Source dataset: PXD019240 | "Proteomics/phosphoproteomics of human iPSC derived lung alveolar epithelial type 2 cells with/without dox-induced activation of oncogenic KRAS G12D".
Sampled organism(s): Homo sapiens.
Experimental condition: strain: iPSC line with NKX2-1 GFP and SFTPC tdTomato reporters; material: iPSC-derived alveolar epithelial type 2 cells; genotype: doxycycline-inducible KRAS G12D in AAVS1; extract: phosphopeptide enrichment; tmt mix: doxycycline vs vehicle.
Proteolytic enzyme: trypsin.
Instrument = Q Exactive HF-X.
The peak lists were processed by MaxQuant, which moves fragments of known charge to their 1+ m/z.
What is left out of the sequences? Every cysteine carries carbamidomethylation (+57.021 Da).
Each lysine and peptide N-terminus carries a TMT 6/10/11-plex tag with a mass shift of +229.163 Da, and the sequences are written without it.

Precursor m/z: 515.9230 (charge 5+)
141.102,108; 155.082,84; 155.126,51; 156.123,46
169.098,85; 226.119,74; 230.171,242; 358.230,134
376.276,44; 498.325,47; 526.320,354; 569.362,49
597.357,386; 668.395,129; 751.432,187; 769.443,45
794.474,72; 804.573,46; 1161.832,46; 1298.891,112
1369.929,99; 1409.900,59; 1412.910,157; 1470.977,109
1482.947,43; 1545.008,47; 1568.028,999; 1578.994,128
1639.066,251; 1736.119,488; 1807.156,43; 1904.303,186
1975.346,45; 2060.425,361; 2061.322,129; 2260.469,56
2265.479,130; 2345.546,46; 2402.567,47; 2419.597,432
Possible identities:
1. GAPAAATAPAPTAHKAKK [almost certain, 99%]
Elemental formula: C105[13C]16H203N27[15N]4O29; Theoretical neutral mass: 2574.5781 Da; Error: +0.2 ppm; Explained intensity: 65%; Cleavages seen: 14 of 17; From protein: Histone H1.10 (H1-10, Q92522); Residues: 129-146; Precursor neutral mass: 2574.579 Da; Residues the ladder does not order: G1-A2, P3-A4, A16-K17
Fragment assignments: 376.28 = y1, 804.57 = y3, 1161.83 = y4, 1298.89 = y5, 1369.93 = y6, 1470.98 = y7, 1568.03 = y8, 1639.07 = y9, 1736.12 = y10, 1807.16 = y11, 358.23 = b2, 526.32 = b4, 597.36 = b5, 668.40 = b6, 769.44 = b7, 751.43 = b7-H2O, 498.33 = a4, 569.36 = a5, 141.10 = internal AP-CO, 169.10 = internal AP, 230.17 = whole tag